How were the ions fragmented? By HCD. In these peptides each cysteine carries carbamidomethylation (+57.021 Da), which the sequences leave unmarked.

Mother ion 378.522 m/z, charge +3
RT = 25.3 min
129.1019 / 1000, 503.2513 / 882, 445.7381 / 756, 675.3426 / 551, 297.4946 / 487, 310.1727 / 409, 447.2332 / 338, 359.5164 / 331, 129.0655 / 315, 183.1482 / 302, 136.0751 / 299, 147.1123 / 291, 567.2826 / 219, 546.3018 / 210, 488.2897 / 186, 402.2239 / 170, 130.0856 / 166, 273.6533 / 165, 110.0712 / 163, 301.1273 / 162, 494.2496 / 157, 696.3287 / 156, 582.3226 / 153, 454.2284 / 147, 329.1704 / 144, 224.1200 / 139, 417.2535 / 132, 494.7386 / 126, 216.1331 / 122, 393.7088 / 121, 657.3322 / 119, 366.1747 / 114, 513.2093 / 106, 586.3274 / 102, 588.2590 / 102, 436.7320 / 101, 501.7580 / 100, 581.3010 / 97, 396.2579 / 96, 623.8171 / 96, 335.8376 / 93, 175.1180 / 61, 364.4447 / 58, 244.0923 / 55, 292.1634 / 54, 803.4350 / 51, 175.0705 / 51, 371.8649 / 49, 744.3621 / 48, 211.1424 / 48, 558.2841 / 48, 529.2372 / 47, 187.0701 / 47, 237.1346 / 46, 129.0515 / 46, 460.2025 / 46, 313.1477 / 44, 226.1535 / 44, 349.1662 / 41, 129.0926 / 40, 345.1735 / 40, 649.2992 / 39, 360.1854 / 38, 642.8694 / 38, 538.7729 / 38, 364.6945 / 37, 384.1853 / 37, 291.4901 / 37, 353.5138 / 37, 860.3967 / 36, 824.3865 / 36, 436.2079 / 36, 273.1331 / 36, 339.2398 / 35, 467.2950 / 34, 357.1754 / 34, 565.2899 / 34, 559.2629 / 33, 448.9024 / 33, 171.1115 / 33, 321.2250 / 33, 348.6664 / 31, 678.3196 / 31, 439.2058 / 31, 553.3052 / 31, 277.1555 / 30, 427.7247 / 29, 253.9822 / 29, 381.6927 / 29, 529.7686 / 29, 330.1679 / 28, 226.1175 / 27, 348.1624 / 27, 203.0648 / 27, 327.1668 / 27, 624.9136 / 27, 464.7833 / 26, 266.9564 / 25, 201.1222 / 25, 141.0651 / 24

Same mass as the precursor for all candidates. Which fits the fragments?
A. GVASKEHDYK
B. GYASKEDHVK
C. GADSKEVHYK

Option C.

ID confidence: 0.99
Ions assigned: immonium H (110.07), b(2) (129.07), y(1)-H2O (129.10), y(1)-NH3 (130.09), immonium Y (136.08), y(1) (147.11), internal DS-CO (175.07), internal AD (187.07), internal DS (203.06), internal SK (216.13), y(3) 2+ (224.12), internal VH (237.13), b(3) (244.09), internal HY-CO (273.13), y(4) 2+ (273.65), y(2)-H2O (292.16), y(7) 3+ (297.49), internal HY (301.13), y(2) (310.17), internal SKE-H2O (327.17), y(5)-H2O 2+ (329.17), y(8) 3+ (335.84), internal SKE (345.17), internal EVH-H2O (348.16), y(9) 3+ (359.52), internal EVH (366.17), y(6)-NH3 2+ (393.71), y(6) 2+ (402.22), y(7)-H2O 2+ (436.73), y(7) 2+ (445.74), y(3) (447.23), internal DSKE (460.20), y(8)-H2O 2+ (494.25), y(8)-NH3 2+ (494.74), y(8) 2+ (503.25), internal EVHY (529.24), y(9)-H2O 2+ (529.77), y(9) 2+ (538.77), y(4) (546.30), precursor 2+ (567.28), b(6) (588.26), y(5)-H2O (657.33), y(5) (675.34), y(6) (803.44), b(8) (824.39)